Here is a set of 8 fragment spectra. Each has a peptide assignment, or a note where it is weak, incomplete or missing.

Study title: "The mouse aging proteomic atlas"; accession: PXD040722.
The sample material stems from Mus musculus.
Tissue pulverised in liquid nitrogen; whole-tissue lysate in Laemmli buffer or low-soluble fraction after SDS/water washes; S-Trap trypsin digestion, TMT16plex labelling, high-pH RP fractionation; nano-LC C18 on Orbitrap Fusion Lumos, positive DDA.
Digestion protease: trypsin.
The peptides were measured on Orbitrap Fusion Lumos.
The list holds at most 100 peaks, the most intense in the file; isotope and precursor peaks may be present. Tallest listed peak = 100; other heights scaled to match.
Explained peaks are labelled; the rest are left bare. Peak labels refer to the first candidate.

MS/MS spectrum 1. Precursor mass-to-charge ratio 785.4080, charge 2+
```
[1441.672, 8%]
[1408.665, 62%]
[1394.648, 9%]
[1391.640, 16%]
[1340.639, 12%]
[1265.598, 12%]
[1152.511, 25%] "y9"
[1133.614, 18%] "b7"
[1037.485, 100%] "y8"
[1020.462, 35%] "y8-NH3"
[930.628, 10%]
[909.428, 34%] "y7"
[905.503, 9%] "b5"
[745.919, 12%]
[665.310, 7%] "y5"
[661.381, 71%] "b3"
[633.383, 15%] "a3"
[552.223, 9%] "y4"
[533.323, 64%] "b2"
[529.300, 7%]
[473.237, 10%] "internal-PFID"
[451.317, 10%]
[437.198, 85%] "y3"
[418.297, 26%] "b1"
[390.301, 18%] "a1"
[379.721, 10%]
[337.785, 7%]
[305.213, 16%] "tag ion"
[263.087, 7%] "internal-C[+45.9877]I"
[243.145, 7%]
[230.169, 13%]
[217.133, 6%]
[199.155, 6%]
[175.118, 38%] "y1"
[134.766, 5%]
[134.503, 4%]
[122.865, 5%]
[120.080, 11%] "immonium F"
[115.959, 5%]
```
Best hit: [+304.2071]-LDQPFIDC[+45.9877]IR, probability 0.90

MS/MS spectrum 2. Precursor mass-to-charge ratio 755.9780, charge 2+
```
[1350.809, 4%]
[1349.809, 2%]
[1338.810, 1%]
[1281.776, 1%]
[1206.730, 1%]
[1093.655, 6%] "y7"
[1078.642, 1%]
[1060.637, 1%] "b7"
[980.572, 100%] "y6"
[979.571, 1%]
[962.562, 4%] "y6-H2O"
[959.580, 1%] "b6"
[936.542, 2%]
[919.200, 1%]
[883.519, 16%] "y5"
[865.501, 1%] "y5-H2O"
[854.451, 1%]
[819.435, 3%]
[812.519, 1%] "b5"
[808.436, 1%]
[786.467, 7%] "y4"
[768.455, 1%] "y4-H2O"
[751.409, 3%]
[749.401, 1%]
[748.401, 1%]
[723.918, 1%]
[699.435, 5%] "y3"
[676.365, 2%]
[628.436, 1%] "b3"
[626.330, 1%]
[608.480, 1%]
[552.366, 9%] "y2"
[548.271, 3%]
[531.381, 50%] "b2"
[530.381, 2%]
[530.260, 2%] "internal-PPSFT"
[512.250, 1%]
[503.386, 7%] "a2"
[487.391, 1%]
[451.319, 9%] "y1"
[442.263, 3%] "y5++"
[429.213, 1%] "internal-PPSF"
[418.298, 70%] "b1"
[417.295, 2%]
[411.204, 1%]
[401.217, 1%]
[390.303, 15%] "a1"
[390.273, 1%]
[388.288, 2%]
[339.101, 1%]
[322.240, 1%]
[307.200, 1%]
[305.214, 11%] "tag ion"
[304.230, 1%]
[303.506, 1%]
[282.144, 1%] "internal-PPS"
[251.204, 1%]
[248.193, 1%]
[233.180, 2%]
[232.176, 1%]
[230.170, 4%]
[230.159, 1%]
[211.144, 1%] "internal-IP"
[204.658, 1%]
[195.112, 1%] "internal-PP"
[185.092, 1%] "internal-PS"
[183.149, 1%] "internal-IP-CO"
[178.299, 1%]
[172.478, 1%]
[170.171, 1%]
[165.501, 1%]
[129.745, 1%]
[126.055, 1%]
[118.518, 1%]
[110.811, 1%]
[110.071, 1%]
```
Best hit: (tmtpro)-LIPPSFTK(tmtpro), probability 0.50; (tmtpro)-IIPPSFTK(tmtpro), probability 0.50

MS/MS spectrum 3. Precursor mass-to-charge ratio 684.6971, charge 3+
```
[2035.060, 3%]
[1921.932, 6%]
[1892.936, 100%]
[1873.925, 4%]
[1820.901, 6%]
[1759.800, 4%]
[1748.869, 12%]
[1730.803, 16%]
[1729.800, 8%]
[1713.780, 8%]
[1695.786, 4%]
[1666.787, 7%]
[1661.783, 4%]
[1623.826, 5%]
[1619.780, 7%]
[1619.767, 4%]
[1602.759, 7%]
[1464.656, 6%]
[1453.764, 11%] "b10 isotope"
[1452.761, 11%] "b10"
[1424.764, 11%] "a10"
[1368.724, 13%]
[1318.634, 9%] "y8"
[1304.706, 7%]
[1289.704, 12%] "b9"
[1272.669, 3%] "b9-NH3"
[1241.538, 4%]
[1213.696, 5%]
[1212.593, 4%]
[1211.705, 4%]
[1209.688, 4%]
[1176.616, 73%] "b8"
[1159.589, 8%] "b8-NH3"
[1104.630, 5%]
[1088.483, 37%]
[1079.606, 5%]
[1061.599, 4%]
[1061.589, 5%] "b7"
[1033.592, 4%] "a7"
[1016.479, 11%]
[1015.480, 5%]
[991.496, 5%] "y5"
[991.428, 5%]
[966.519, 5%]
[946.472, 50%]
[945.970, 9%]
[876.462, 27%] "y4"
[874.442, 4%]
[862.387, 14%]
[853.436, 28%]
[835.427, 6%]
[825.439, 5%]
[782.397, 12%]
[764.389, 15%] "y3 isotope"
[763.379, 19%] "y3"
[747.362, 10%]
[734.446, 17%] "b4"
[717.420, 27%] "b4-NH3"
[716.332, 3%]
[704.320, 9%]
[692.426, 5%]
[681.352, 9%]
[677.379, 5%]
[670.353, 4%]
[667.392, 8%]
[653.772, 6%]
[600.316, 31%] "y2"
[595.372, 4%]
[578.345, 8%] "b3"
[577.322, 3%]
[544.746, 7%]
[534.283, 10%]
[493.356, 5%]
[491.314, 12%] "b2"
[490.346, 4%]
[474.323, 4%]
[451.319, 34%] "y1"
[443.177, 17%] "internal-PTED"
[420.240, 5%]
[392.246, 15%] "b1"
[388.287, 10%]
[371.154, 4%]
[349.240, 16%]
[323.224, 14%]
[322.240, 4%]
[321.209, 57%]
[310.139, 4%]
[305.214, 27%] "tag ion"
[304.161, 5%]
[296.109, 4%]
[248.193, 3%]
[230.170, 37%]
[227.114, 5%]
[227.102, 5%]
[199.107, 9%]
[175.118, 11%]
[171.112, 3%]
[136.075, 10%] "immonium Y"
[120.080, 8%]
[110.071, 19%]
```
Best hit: [+304.2071]-SVSRPTEDLYC[+45.9877]K[+304.2071], probability 0.90

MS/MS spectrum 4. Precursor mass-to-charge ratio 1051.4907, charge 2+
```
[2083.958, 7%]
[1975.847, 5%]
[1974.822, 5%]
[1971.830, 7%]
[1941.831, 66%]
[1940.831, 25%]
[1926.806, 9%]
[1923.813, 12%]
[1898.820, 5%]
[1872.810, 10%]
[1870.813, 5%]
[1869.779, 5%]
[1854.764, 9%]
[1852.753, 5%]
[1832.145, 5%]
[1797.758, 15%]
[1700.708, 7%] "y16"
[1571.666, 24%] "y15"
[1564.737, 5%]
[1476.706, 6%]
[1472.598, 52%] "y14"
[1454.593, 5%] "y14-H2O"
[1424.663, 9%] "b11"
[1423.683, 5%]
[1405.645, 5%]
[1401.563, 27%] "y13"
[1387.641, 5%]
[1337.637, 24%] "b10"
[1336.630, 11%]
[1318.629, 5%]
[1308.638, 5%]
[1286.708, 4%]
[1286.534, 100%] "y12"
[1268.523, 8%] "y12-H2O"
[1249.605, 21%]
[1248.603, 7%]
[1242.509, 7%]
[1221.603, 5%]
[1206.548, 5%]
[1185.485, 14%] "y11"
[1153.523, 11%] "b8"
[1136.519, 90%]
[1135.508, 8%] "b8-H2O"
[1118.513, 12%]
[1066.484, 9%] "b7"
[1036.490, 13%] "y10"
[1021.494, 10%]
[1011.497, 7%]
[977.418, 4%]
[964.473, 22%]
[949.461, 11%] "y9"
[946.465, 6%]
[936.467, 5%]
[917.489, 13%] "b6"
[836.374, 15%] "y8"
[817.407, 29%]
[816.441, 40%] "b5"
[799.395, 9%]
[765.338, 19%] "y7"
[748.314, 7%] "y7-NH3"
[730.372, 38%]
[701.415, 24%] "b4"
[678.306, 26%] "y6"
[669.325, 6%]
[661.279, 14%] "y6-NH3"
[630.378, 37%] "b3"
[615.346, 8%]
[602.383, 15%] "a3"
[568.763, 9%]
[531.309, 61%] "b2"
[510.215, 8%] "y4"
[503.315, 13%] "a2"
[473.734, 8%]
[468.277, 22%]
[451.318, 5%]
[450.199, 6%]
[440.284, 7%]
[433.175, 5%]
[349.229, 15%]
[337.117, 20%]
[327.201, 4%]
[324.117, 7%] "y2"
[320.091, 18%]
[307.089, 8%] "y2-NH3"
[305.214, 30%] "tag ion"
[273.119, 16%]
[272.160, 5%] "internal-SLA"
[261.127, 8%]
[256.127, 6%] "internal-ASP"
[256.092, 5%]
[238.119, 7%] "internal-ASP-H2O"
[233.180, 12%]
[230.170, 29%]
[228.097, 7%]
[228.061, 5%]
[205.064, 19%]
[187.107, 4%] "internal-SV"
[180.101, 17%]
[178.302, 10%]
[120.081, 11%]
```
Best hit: [+304.2071]-PEVADTC[+45.9877]SLASPASVC[+45.9877]R, probability 0.90

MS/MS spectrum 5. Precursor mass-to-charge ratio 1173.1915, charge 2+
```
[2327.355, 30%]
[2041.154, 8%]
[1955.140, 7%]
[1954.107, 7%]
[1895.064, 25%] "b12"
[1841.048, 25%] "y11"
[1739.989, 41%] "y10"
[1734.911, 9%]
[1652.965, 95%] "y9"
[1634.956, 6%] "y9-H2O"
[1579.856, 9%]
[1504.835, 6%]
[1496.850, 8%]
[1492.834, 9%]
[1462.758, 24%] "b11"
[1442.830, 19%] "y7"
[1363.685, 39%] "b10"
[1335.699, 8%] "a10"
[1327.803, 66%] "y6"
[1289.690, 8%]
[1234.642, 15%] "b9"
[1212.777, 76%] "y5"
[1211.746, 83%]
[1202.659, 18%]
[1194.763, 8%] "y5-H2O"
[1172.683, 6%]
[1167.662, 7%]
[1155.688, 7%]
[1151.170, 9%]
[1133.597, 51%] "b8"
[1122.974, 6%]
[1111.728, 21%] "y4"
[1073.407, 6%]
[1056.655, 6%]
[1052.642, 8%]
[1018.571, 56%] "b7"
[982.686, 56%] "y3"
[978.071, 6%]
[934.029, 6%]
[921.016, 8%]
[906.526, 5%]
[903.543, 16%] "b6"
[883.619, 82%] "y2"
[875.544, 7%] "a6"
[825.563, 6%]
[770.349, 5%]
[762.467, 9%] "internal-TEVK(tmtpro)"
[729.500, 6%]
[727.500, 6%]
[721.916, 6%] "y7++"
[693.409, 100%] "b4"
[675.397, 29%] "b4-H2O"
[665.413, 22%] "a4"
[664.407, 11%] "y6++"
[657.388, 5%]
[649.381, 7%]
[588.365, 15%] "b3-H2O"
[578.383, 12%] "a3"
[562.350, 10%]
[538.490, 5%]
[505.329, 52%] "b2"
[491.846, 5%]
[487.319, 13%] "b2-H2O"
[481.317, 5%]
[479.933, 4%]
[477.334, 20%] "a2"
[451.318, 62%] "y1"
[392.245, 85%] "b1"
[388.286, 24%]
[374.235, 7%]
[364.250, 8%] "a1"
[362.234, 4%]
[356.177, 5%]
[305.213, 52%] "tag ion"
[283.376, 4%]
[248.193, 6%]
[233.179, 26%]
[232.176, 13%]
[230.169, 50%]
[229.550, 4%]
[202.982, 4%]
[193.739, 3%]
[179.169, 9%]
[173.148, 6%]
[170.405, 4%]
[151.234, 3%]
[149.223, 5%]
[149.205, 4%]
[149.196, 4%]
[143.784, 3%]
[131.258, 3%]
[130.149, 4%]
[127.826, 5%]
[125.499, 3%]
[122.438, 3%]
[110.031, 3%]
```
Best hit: (tmtpro)-SLTSPLDDTEVK(tmtpro)K(tmtpro), probability 0.99
Theoretical neutral mass: 2344.3671 Da; Precursor error: +0.6 ppm; Matched intensity: 69%; Cleavages seen: 11 of 12

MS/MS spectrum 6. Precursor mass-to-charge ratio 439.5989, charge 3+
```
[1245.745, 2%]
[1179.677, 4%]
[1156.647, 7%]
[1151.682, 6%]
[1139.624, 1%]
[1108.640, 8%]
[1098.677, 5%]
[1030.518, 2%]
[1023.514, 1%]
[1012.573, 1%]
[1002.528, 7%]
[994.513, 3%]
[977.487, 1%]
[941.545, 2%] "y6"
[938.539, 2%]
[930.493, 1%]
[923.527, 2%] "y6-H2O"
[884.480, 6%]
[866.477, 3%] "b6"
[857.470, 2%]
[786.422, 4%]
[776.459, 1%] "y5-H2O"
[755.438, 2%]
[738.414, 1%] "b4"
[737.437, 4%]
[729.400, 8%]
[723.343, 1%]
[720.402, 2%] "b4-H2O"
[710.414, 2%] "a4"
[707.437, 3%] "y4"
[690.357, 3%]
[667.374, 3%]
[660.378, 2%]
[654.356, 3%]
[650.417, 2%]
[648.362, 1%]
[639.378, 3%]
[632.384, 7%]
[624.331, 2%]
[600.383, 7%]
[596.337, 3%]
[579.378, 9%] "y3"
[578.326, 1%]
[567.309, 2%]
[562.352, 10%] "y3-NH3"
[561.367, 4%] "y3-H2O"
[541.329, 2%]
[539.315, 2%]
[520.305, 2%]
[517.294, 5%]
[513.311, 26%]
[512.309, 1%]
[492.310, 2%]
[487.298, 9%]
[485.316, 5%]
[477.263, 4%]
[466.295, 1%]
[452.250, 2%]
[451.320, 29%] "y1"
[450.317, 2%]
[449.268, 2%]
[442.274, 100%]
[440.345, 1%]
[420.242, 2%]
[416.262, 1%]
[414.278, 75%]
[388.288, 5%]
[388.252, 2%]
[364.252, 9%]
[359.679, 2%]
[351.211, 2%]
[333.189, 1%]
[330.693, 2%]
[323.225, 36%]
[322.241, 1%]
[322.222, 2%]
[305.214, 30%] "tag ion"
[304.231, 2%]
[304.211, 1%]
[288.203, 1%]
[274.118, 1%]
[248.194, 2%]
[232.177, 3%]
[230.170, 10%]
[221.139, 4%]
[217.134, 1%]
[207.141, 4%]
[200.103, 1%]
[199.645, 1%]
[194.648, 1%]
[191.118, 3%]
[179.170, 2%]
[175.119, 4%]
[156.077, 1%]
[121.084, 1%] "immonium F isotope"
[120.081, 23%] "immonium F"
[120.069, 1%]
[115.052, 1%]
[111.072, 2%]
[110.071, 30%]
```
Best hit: (tmtpro)-AFSQAGK(tmtpro), probability 0.85
Theoretical neutral mass: 1315.7745 Da; Precursor error: +0.3 ppm; Matched intensity: 19%; Cleavages seen: 4 of 6

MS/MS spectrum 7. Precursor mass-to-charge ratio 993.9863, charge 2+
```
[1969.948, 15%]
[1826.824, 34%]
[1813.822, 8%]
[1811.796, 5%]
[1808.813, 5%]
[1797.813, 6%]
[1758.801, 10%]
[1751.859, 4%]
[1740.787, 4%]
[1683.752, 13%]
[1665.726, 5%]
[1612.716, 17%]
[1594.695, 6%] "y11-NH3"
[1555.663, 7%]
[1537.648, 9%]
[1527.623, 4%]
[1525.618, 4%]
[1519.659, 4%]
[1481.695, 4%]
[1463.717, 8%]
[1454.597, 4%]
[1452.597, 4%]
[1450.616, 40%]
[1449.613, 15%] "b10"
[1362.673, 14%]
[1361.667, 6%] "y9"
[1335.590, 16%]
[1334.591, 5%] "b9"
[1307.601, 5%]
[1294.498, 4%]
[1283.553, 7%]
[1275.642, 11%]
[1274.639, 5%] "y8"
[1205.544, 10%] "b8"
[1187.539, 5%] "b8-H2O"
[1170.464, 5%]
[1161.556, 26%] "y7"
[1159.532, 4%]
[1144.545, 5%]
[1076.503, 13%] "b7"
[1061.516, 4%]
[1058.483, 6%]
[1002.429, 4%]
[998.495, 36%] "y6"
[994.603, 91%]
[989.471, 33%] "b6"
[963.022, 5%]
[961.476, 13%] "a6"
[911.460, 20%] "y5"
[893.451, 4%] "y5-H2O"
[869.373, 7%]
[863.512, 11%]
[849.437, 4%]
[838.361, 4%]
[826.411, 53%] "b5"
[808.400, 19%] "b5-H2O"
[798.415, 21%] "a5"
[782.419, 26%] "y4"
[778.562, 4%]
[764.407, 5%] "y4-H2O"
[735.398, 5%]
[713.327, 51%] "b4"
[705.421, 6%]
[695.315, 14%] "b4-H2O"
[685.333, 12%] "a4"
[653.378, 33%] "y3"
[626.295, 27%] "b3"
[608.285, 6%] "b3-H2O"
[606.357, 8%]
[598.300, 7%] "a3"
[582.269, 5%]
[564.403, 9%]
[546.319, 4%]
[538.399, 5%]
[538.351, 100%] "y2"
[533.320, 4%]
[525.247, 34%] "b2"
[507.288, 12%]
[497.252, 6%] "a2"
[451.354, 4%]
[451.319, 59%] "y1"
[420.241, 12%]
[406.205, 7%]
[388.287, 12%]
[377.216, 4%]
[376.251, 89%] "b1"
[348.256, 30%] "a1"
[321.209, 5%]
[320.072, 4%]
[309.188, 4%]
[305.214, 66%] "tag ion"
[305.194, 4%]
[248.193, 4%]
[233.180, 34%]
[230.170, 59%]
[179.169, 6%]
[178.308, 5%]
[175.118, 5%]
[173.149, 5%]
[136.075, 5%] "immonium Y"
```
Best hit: [+304.2071]-AC[+45.9877]TSLYSEEDSK[+304.2071], probability 0.90

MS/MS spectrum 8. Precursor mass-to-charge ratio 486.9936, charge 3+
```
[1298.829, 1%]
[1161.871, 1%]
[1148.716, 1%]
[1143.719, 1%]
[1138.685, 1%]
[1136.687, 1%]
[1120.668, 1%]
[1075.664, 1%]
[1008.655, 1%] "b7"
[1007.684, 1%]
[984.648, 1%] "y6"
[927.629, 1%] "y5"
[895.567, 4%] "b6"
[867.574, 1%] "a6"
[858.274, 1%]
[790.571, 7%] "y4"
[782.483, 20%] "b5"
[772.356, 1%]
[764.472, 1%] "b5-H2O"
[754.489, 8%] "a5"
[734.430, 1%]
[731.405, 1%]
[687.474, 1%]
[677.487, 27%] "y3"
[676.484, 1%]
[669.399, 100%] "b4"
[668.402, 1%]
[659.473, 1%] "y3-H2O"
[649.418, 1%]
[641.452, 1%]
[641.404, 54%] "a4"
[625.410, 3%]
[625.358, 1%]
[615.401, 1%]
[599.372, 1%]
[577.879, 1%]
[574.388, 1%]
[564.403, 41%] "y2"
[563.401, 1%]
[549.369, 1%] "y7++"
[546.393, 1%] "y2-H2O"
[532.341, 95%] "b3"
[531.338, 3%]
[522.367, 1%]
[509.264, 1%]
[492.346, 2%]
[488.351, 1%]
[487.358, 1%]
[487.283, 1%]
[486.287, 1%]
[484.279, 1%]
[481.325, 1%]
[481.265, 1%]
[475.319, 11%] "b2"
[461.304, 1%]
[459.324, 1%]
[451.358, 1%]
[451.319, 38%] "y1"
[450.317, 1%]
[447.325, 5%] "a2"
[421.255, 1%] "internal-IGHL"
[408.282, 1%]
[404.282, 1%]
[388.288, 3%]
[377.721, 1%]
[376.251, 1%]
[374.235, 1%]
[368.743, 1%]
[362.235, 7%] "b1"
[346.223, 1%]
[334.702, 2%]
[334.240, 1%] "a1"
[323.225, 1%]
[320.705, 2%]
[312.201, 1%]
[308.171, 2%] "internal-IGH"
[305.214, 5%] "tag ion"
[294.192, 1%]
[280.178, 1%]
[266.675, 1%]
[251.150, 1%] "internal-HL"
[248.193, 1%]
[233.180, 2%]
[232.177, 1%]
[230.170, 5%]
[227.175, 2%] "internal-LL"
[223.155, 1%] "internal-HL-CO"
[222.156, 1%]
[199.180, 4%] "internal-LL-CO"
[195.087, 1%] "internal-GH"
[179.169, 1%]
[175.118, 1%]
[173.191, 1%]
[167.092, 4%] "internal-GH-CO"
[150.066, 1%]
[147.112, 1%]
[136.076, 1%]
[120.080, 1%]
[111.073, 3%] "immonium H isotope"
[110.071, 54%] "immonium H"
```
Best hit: (tmtpro)-GIGHLLLK(tmtpro), probability 0.99
Theoretical neutral mass: 1457.9579 Da; Precursor error: +0.7 ppm; Matched intensity: 90%; Cleavages seen: 7 of 7